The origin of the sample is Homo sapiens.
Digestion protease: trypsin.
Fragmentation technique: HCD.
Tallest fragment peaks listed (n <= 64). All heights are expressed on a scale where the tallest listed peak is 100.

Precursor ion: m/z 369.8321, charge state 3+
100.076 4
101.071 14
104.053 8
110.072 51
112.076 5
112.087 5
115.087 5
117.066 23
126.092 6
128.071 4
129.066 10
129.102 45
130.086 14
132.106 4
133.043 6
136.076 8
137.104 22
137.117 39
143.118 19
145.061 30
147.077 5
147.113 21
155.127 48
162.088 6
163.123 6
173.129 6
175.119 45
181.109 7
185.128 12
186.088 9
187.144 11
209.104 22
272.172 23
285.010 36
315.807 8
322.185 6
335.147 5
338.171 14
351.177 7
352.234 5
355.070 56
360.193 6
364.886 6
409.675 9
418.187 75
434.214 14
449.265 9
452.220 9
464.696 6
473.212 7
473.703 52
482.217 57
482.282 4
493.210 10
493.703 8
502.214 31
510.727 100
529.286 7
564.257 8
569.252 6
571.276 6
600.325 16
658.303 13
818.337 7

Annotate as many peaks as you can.
imm Q 101.071; imm R-17 112.087; a2 117.066; imm C(cam) 133.043; b2 145.061; y1 175.119; int GQ 186.088; y2 272.172; y5^2+ 338.171; y6-17^2+ 409.675; y6^2+ 418.187; y7-18^2+ 473.212; y7-17^2+ 473.703; y7^2+ 482.217; y8-17^2+ 502.214; y8^2+ 510.727; y4-17 571.276; y5-17 658.303; y6-17 818.337

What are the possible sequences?
SGQC(cam)SC(cam)RPR, 0.99

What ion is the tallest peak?
The ion observed at m/z 510.727 is y8^2+. It represents the last 8 residues (GQCSCRPR), charge 2+.

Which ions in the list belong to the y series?
y1, y2, y5, y6, y7 and y8.